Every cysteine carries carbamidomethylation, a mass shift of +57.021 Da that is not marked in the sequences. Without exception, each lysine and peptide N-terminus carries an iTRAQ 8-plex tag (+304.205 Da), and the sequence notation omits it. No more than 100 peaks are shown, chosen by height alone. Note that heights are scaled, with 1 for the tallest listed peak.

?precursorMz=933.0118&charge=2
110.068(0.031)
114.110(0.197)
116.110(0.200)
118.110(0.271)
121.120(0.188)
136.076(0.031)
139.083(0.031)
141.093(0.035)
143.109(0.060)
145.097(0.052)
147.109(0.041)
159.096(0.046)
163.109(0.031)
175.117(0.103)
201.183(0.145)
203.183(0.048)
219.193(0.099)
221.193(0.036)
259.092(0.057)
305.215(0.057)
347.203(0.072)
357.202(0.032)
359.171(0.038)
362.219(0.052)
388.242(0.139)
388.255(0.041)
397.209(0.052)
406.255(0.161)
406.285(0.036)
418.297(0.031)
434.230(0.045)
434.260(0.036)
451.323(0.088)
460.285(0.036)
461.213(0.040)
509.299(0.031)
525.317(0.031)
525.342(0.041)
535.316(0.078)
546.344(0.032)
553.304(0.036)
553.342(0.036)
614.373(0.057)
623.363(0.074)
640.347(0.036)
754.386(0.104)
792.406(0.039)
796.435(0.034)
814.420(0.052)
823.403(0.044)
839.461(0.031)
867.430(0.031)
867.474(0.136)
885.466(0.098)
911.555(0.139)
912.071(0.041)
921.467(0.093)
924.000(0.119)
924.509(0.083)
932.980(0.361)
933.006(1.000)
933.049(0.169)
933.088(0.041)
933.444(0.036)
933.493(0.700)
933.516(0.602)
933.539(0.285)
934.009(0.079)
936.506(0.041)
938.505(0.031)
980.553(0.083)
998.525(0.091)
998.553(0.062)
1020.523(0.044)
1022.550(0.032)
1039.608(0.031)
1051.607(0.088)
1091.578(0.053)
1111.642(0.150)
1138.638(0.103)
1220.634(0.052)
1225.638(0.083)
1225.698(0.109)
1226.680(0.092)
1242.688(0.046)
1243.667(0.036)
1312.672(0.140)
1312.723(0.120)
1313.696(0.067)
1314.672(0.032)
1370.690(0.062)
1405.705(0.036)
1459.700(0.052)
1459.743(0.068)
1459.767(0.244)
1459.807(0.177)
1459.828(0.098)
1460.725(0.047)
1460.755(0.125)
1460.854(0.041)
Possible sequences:
- TFSSSALLMYLATR	very strong
Modifications: only the fixed ones | Formula: C77[13C]7H137N20[15N]O24S | Theoretical neutral mass: 1864.0071 Da | Error: +1.0 ppm | Explained intensity: 42% | Bond coverage: 12 of 13 | From protein: Laminin subunit alpha 2 (LAMA2, A0ABI7XR20) | Taxon: Felis catus | Neutral mass: 1864.009 Da
Matched peaks: {"933.01": "parent^2+", "118.11": "tag reporter", "1459.77": "y13", "116.11": "tag reporter", "114.11": "tag reporter", "121.12": "tag reporter", "406.26": "b1", "1111.64": "b8", "1312.67": "y12", "867.47": "y7", "924.00": "parent-18^2+", "754.39": "y6", "175.12": "y1", "1138.64": "y10", "885.47": "b6", "1051.61": "y9", "924.51": "parent-18^2+ isotope", "1225.64": "y11", "980.55": "y8", "535.32": "b2-18", "623.36": "y5", "347.20": "y3", "998.55": "b7", "305.22": "intact tag", "814.42": "b5", "1242.69": "b9", "525.34": "a2", "1405.71": "b10", "640.35": "b3", "460.29": "y4", "136.08": "immonium Y"}

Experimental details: Sampled organism(s): Felis catus. Recorded for this sample: time: 7 days post-infection. For digestion, trypsin was used. Analysis was carried out on TripleTOF 5600.